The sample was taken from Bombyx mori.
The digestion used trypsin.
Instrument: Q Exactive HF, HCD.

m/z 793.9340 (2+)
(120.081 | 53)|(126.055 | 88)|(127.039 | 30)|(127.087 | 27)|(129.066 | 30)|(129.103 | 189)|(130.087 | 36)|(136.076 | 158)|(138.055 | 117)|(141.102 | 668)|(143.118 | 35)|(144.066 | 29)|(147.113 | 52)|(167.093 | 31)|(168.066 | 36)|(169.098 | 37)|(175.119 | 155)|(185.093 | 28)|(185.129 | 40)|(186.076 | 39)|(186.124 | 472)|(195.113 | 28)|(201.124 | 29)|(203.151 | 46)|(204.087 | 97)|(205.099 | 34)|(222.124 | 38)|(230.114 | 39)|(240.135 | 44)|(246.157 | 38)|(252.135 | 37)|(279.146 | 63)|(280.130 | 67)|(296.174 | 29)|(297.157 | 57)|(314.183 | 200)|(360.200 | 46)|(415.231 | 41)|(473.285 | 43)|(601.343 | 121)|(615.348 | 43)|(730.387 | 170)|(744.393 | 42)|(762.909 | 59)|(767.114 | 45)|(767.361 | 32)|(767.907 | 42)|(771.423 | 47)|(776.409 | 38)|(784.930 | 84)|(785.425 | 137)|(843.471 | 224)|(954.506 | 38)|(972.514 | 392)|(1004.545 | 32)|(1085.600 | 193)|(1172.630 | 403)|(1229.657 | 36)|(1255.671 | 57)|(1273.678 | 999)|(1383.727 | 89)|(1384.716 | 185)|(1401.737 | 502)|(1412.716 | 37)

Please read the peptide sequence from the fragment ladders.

The precursor at m/z 793.9340 with charge 2+ has a neutral mass of 1585.853 Da.

y series read C-terminus first; origin at water plus a proton (19.018):
y1 175.119: +156.101 = R
y2 246.157: +71.038 = A
y3 360.200: +114.043 = N
y4 473.285: +113.085 = L/I
y5 601.343: +128.058 = Q
y6 730.387: +129.044 = E
y7 843.471: +113.084 = L/I
y8 972.514: +129.043 = E
y9 1085.600: +113.086 = L/I
y10 1172.630: +87.030 = S
y11 1273.678: +101.048 = T
y12 1401.737: +128.059 = Q
Last y ion to MH+: 185.12 = K with the terminal +57.02

b ions: N-terminus first, starting mass one proton (1.007):
b1 186.124: +185.117 = K with the terminal +57.02
b2 314.183: +128.059 = Q
b3 415.231: +101.048 = T
b5 615.348: +200.117 = possibly L/I + S, or T + V
b6 744.393: +129.045 = E

The spectrum is assigned to [+57.0215]-KQTSIEIEQLNAR, calculated mass 1585.842 Da. Telling L from I takes more than these masses.

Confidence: probable
Assigned peaks: 1273.678 (y11), 1401.737 (y12), 186.124 (b1), 1172.630 (y10), 972.514 (y8), 843.471 (y7), 314.183 (b2), 1085.600 (y9), 1384.716 (y12-NH3), 730.387 (y6), 175.119 (y1), 785.425 (precursor-NH3^2), 601.343 (y5), 1383.727 (y12-H2O), 784.930 (precursor-H2O^2), 1255.671 (y11-H2O), 297.157 (b2-NH3), 360.200 (y3), 473.285 (y4), 615.348 (b5), 744.393 (b6), 415.231 (b3), 230.114 (internal QT), 954.506 (y8-H2O), 246.157 (y2), 296.174 (b2-H2O), 201.124 (internal SI)